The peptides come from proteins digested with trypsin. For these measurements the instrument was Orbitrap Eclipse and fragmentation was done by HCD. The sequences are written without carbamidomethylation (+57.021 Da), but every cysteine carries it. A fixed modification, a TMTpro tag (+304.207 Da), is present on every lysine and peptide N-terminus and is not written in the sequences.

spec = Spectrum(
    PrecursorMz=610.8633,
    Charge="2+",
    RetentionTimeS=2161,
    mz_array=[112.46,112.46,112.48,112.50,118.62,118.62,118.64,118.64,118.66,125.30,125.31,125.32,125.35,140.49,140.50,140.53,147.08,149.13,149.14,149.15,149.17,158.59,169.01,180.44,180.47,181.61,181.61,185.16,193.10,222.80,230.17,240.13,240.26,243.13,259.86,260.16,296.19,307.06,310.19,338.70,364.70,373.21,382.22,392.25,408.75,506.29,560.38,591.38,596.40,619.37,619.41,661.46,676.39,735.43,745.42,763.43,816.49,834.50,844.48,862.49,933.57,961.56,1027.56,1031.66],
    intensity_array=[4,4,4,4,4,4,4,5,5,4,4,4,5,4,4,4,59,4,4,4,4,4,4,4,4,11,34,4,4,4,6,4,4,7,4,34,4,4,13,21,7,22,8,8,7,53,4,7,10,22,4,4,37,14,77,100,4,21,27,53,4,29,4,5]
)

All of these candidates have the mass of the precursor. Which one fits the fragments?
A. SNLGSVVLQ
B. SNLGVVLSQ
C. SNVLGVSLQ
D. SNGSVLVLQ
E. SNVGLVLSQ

A.

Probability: 99%
Peak assignments:
ion	m/z
y1	147.08
y2-NH3	243.13
y2	260.16
b1	392.25
b2	506.29
a3	591.38
b3	619.37
b4	676.39
a5	735.43
b5-H2O	745.42
b5	763.43
a6	834.50
b6-H2O	844.48
b6	862.49
a7	933.57
b7	961.56